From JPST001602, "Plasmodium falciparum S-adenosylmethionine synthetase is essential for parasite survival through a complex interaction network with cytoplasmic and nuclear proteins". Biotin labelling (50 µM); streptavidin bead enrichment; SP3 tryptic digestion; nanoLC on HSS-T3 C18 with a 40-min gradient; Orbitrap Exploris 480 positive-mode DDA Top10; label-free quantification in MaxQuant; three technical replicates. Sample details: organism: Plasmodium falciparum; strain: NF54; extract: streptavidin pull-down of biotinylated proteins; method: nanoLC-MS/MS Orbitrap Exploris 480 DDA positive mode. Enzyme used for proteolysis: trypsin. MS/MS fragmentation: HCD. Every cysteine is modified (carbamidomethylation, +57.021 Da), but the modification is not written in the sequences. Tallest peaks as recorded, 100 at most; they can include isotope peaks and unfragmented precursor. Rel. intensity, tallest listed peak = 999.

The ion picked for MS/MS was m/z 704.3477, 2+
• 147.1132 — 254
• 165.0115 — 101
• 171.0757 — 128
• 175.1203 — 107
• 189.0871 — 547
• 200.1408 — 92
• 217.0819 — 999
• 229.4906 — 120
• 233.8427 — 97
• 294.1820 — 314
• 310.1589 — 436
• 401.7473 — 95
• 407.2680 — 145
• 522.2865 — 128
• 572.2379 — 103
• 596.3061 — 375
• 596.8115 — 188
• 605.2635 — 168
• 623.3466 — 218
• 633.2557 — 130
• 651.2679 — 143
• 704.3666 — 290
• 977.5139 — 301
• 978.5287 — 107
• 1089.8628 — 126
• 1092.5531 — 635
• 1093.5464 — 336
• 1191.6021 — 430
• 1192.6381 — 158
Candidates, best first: {"SEVDK(bio)TDLFK": "90%"}
Modifications: biotinylation on K5
Elemental formula: C62H98N14O21S
Mass error: +4.0 ppm
Share of listed intensity explained: 62%
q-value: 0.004
Observed mass: 1406.681 Da
Order not shown by the fragments: S1-E2
Labelled peaks: 147.11 (y1), 189.09 (a2), 217.08 (b2), 294.18 (y2), 407.27 (y3), 522.29 (y4), 596.31 (y8++), 596.81 (y8++ 13C), 623.35 (y5), 977.51 (y6), 1092.55 (y7), 1191.60 (y8)